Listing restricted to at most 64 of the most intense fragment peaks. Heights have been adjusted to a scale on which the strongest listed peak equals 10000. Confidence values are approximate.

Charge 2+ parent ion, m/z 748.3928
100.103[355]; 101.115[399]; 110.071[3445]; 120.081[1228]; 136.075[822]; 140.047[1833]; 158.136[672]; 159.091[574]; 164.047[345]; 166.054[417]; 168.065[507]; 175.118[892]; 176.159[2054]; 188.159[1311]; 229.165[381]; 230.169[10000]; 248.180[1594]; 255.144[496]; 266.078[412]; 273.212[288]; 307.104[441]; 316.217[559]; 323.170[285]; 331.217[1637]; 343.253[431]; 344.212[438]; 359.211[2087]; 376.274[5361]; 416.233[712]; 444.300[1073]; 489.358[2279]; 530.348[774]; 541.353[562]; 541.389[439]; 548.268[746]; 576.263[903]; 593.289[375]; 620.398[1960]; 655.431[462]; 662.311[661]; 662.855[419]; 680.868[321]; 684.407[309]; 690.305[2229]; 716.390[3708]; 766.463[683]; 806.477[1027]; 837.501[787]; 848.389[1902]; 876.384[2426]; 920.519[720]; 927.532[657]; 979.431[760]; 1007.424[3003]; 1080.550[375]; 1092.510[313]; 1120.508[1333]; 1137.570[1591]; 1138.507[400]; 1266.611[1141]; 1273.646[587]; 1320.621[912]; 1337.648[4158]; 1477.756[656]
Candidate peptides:
1. [+229.1629]-EGC[+57.0215]NWMLK[+229.1629] 99%
Explained intensity: 53% | From protein: NADH dehydrogenase [ubiquinone] flavoprotein 1, mitochondrial (NEMVEDRAFT_v1g181539, A7RST7) | Position in protein: 398-405 | Protein's organism: Nematostella vectensis | Order not shown by the fragments: none
Peak assignments: 376.274: y1, 489.358: y2, 620.398: y3, 806.477: y4, 920.519: y5, 1080.550: y6, 1137.570: y7, 359.211: b1, 416.233: b2, 576.263: b3, 690.305: b4, 876.384: b5, 1007.424: b6, 1120.508: b7, 331.217: a1, 548.268: a3, 662.311: a4, 848.389: a5, 979.431: a6, 1092.510: a7, 159.091: imm(W), 230.169: cleaved tag

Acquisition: The sample was obtained from Nematostella vectensis. The sample: material: decellularized mesoglea (extracellular matrix). Proteins were cut into peptides with trypsin. Spectrometer: Q Exactive.